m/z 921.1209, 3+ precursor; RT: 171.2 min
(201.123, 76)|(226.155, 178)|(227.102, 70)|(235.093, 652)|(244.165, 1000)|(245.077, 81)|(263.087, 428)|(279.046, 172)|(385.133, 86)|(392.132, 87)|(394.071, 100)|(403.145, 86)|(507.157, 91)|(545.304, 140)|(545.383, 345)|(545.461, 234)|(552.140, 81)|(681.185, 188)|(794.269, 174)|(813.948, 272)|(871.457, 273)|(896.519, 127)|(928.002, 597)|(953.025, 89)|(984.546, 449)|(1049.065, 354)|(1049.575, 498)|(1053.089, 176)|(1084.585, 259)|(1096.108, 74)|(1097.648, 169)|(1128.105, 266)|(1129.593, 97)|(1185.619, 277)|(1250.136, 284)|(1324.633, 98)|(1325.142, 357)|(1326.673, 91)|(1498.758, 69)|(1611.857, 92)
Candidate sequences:
  IC[Methylthio]EDSAEILDSDVLDRPLNIM[Oxidation]IPK [very strong, 99%]
Modifications: methylthio (MMTS) blocking on C2 and oxidation on M21; Calculated monoisotopic mass: 2760.3384 Da; Mass error: +0.9 ppm; Bond coverage: 12 of 23; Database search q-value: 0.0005; Protein: Transportin-1 (TNPO1, Q92973); Position in protein: 163-186; Organism: Homo sapiens; Precursor neutral mass: 2760.341 Da; Order not fixed by the main ion series: S11-D15, R16-I22, P23-K24
Interpreted peaks:
(201.123, 76) (none)|(226.155, 178) (y2-H2O+)|(227.102, 70) (none)|(235.093, 652) (a2+)|(244.165, 1000) (y2+)|(245.077, 81) (b2-H2O+)|(263.087, 428) (b2+)|(279.046, 172) (int(C[Methylthio]E))|(385.133, 86) (none)|(392.132, 87) (b3+)|(394.071, 100) (int(C[Methylthio]ED))|(403.145, 86) (int(EDSA))|(507.157, 91) (b4+)|(545.304, 140) (none)|(545.383, 345) (none)|(545.461, 234) (none)|(552.140, 81) (none)|(681.185, 188) (none)|(794.269, 174) (b7+)|(813.948, 272) (y14++)|(871.457, 273) (y15++)|(896.519, 127) (none)|(928.002, 597) (y16++)|(953.025, 89) (none)|(984.546, 449) (y17++)|(1049.065, 354) (y18++)|(1049.575, 498) (y18++ 13C)|(1053.089, 176) (none)|(1084.585, 259) (y19++)|(1096.108, 74) (y20-CH4SO++)|(1097.648, 169) (y9+)|(1128.105, 266) (y20++)|(1129.593, 97) (none)|(1185.619, 277) (y21++)|(1250.136, 284) (y22++)|(1324.633, 98) (y23++)|(1325.142, 357) (none)|(1326.673, 91) (none)|(1498.758, 69) (none)|(1611.857, 92) (none)

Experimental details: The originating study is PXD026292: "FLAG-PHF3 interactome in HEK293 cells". In terms of species, the sample is from Homo sapiens. The digestion used trypsin. Recorded with HCD fragmentation (instrument: Q Exactive).